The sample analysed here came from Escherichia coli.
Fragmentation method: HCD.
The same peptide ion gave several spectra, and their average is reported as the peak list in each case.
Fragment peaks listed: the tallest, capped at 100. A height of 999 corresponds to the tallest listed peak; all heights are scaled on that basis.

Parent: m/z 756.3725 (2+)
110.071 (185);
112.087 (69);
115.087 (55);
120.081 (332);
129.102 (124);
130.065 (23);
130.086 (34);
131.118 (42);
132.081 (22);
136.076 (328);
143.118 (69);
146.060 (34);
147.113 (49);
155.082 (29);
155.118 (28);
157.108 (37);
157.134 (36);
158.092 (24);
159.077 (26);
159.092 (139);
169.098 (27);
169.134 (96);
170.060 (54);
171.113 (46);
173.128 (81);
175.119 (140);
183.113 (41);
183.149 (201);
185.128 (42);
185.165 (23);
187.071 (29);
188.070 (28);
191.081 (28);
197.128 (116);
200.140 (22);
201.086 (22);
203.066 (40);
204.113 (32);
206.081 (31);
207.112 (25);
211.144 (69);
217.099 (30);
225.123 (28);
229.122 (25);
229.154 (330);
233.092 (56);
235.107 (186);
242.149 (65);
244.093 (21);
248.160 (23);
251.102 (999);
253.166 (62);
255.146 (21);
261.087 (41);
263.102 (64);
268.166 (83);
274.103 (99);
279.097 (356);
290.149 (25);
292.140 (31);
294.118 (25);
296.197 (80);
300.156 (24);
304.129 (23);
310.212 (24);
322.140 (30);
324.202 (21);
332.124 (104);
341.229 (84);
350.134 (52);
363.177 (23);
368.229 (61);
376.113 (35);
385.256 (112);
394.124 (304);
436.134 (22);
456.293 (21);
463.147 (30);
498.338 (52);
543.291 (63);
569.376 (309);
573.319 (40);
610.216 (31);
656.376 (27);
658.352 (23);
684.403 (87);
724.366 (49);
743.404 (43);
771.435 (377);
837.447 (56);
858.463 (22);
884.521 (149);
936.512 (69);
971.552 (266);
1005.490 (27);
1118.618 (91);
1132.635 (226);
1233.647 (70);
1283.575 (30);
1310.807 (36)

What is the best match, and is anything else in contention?
DYDFSISDALRPL 99%

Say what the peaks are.
112.087 imm. R-NH3 | 120.081 imm. F | 136.076 imm. Y | 157.134 internal AL-CO | 159.077 internal DA-CO | 185.128 internal AL | 187.071 internal DA | 203.066 internal SD | 207.112 internal FS-CO | 211.144 y2-H2O | 217.099 internal FS-H2O | 229.154 y2 | 235.107 internal FS | 251.102 a2 | 261.087 b2-H2O | 263.102 internal DF | 274.103 internal SDA | 279.097 b2 | 300.156 internal DAL | 332.124 internal DFS-H2O | 341.229 internal ALR | 350.134 internal DFS | 368.229 y3-NH3 | 376.113 b3-H2O | 385.256 y3 | 394.124 b3 | 498.338 y4 | 569.376 y5 | 610.216 b5-H2O | 684.403 y6 | 771.435 y7 | 884.521 y8 | 971.552 y9 | 1118.618 y10 | 1233.647 y11

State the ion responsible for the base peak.
m/z 251.102 = a2; the first 2 residues (DY), charge 1+, minus CO.

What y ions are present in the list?
y2, y3, y4, y5, y6, y7, y8, y9, y10 and y11.